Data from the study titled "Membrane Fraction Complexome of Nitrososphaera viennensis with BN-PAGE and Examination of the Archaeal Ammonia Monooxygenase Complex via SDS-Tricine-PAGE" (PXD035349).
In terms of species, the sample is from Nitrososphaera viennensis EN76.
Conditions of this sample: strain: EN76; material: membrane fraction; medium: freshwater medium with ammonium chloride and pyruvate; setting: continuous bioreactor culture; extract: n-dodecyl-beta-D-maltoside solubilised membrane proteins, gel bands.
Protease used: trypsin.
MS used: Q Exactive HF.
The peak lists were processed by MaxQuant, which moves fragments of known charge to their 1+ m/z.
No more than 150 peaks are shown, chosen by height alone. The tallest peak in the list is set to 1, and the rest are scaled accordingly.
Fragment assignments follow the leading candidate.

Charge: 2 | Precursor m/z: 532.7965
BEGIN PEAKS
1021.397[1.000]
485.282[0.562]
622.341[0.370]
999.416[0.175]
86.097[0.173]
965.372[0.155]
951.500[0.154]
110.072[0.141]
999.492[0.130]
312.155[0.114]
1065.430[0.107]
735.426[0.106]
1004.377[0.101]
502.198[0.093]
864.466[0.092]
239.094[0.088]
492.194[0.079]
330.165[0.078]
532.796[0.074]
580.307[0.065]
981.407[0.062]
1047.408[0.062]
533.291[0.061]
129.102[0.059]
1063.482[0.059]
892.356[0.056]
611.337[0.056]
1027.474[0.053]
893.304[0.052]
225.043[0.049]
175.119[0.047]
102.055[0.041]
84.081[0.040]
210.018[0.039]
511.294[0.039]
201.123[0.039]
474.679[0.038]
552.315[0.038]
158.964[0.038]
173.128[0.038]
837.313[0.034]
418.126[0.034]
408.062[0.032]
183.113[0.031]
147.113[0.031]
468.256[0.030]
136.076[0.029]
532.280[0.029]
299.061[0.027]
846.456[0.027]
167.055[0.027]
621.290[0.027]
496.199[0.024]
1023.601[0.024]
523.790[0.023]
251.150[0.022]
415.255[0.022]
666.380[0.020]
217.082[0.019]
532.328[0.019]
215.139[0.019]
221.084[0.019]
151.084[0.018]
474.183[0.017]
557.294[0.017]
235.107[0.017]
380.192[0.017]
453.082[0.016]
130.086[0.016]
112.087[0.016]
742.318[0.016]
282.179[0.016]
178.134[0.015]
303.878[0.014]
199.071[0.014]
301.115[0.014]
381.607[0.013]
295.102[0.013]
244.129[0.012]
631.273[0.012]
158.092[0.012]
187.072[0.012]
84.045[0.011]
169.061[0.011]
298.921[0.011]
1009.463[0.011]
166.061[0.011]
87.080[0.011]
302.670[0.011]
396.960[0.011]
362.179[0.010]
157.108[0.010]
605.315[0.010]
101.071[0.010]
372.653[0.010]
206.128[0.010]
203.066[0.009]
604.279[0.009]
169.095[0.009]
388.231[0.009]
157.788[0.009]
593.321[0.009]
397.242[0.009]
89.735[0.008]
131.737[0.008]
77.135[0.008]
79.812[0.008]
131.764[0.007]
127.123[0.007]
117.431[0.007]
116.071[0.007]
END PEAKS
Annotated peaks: 175.119 (y1 +R); 388.231 (y3 +VN); 485.282 (y4 +P); 622.341 (y5 +H); 735.426 (y6 +I); 864.466 (y7 +E); 951.500 (y8 +S); 201.123 (b2 +LS); 330.165 (b3 +E); 580.307 (b5 +IH); 157.108 (y1-H2O); 158.092 (y1-NH3); 468.256 (y4-NH3); 605.315 (y5-NH3); 846.456 (y7-H2O); 183.113 (b2-H2O); 312.155 (b3-H2O); 173.128 (a2); 552.315 (a5); 523.790 (precursor-H2O^2); 532.796 (precursor^2); 362.179 (EIH-H2O internal); 380.192 (EIH internal); 84.045 (imm. E-H2O); 86.097 (imm. L/I); 102.055 (imm. E); 110.072 (imm. H); 112.087 (imm. R-NH3)
Candidates, best first: {"LSEIHPVNR": "near certain, 99%"}
Modified residues: none
Calculated monoisotopic mass: 1063.5774 Da
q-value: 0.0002
Taxon: Nitrososphaera viennensis
Precursor neutral mass: 1063.578 Da